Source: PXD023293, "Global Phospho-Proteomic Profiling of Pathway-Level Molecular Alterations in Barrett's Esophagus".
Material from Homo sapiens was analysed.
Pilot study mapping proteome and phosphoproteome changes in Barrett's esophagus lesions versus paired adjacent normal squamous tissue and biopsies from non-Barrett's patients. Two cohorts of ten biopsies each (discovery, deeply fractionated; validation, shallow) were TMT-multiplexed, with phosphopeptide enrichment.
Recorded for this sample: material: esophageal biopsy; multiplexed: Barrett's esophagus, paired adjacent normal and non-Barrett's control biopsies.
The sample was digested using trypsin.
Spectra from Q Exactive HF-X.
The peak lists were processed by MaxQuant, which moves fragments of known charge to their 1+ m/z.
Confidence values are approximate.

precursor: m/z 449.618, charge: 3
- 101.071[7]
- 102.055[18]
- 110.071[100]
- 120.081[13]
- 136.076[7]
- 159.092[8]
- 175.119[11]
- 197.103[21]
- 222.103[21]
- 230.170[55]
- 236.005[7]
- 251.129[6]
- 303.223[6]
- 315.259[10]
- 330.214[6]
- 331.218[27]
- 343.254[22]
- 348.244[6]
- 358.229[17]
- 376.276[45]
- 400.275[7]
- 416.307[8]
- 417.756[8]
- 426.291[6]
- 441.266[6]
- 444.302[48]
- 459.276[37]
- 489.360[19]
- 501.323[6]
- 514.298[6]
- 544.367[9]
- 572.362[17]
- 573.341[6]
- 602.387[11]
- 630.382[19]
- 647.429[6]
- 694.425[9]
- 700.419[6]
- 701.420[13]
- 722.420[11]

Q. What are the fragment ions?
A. [(376.276, "y1"), (489.360, "y2"), (647.429, "y4"), (358.229, "b1"), (459.276, "b2"), (572.362, "b3"), (700.419, "b4"), (441.266, "b2-18"), (544.367, "a3"), (101.071, "Imm-Q"), (230.170, "cleaved tag")]

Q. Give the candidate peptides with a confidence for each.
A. [+229.1629]-QTLQSAIK[+229.1629] [0.99]

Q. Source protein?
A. Isoform 2 of Protein phosphatase 3 catalytic subunit alpha (PPP3CA, Q08209-2), residues 442 to 449.

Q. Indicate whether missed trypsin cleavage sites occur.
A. No.

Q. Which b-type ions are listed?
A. b1, b2, b3 and b4.